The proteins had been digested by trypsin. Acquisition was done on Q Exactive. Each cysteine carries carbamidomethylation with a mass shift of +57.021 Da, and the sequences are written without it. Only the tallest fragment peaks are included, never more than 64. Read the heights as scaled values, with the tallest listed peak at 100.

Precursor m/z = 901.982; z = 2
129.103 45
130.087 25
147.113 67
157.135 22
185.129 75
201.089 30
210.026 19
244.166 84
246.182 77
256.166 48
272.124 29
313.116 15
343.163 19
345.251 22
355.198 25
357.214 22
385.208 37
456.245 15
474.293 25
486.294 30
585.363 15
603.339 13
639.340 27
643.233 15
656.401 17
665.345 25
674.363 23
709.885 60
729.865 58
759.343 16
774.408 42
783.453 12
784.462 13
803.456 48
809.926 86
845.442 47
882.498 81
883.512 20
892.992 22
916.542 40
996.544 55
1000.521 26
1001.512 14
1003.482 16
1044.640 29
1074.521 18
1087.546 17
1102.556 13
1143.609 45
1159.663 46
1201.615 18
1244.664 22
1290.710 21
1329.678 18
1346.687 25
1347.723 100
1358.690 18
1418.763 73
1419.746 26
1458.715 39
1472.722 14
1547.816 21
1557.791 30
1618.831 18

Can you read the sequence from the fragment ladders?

The precursor at m/z 901.982 with charge 2+ has a neutral mass of 1801.949 Da.

Series: y; read from: C-terminus; start: water plus a proton (19.018):
y1 147.113: +128.095 = K
y2 246.182: +99.069 = V
y3 345.251: +99.069 = V
y4 474.293: +129.042 = E
y5 603.339: +129.046 = E
y7 803.456: +200.117 = tentatively L/I + S, or T + V, order unknown
y8 916.542: +113.086 = L/I
y9 1044.640: +128.098 = K
y10 1159.663: +115.023 = D
y11 1290.710: +131.047 = M
y12 1347.723: +57.013 = G
y13 1418.763: +71.040 = A
y14 1547.816: +129.053 = E
Between the last y ion and the whole peptide (MH+): 255.14 = a gap of unknown composition

b ladder as read from the N-terminus, with a proton (1.007) as the base:
b2 185.129: +184.122 = tentatively A + L/I, order unknown
b3 256.166: +71.037 = A
b4 385.208: +129.042 = E
b5 456.245: +71.037 = A
b(n) 759.343: +303.098 = a gap of unknown composition
b(n) 1000.521: +241.178 = tentatively K + L/I, order unknown
b(n) 1087.546: +87.025 = S
b(n) 1329.678: +242.132 = tentatively E + L/I, or K + N, order unknown
b(n) 1458.715: +129.037 = E
b(n) 1557.791: +99.076 = V
Spacing between the final b ion and MH+ minus water: 227.16 = tentatively A + R, or K + V, order unknown

From b 1087.546, y 603.339 and the neutral mass: 113.08 = L/I

Combined: [184.122 Da]AEAGMDKLSLEEVVK. These steps give only the mass of each gap. L is written for L/I.

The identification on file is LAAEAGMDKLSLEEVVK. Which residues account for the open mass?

LA weighs 184.121, for the gap of 184.122.
The whole peptide comes to 1801.950 Da, against 1801.949 measured.

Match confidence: near certain
Labelled peaks:
1347.72	y12
809.93	y15 2+
246.18	y2
185.13	b2
1418.76	y13
147.11	y1
709.89	y13 2+
729.87	b14 2+
803.46	y7
256.17	b3
845.44	y16 2+
1159.66	y10
129.10	y1-H2O
774.41	y14 2+
916.54	y8
1458.72	b14
385.21	b4
1557.79	b15
201.09	internal AE
272.12	internal AAE
1044.64	y9
1000.52	b10
474.29	y4
130.09	y1-NH3
665.35	b13 2+
674.36	y12 2+
357.21	a4
157.14	a2
892.99	p-H2O 2+
345.25	y3
1547.82	y14
1290.71	y11
343.16	internal AAEA
1329.68	b13
1618.83	y15
1087.55	b11
759.34	b8
456.25	b5
603.34	y5
Likely interfering peptide: GDGTNNTFNPEAVLEPK/2 at m/z 901.93, with y2 244.17, y4 486.29, y5 585.36, y6 656.40, y8 882.50, y9 996.54, y10 1143.61, y11 1244.66